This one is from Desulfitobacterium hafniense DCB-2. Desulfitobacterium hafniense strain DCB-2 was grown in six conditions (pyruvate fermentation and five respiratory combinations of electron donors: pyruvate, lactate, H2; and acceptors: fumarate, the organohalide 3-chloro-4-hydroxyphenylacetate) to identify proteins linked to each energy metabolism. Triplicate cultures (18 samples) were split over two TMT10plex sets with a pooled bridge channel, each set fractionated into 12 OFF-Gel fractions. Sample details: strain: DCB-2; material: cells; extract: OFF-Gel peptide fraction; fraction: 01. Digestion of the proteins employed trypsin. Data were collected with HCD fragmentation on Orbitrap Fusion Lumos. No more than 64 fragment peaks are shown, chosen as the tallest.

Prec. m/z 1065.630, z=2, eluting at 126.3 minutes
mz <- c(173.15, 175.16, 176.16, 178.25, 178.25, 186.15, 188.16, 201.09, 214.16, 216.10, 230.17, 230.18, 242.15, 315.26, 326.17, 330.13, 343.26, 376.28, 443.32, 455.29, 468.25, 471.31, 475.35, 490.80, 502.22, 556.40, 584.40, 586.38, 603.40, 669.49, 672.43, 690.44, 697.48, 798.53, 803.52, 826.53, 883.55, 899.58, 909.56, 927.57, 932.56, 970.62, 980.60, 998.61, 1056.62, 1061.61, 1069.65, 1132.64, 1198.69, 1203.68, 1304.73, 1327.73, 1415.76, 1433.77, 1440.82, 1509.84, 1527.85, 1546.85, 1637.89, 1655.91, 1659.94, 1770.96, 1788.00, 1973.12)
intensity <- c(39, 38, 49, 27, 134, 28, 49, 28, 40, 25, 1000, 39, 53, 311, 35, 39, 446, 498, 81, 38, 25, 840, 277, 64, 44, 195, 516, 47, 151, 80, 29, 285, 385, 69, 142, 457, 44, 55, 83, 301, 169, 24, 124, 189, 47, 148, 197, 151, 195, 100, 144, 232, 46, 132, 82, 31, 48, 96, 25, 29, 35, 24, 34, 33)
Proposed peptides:
- [+229.1629]-IQLLETAAEELSQVK[+229.1629] | near certain, 99%
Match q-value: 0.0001 | Organism: Desulfitobacterium hafniense | Neutral mass: 2129.245 Da | Order not fixed by the main ion series: none
Labelled peaks: internal AE = 201.09, internal QL-CO = 214.16, internal SQ = 216.10, cleaved tag = 230.17, internal QL = 242.15, a1 = 315.26, internal AEE = 330.13, b1 = 343.26, y1 = 376.28, a2 = 443.32, b2 = 471.31, y2 = 475.35, a3 = 556.40, b3 = 584.40, y3-NH3 = 586.38, y3 = 603.40, a4 = 669.49, y4-H2O = 672.43, y4 = 690.44, b4 = 697.48, a5 = 798.53, y5 = 803.52, b5 = 826.53, a6 = 899.58, b6-H2O = 909.56, b6 = 927.57, y6 = 932.56, a7 = 970.62, b7-H2O = 980.60, b7 = 998.61, precursor-H2O^2 = 1056.62, y7 = 1061.61, b8 = 1069.65, y8 = 1132.64, b9 = 1198.69, y9 = 1203.68, y10 = 1304.73, b10 = 1327.73, y11-H2O = 1415.76, y11 = 1433.77, b11 = 1440.82, b12-H2O = 1509.84, b12 = 1527.85, y12 = 1546.85, b13-H2O = 1637.89, b13 = 1655.91, y13 = 1659.94, y14-NH3 = 1770.96, y14 = 1788.00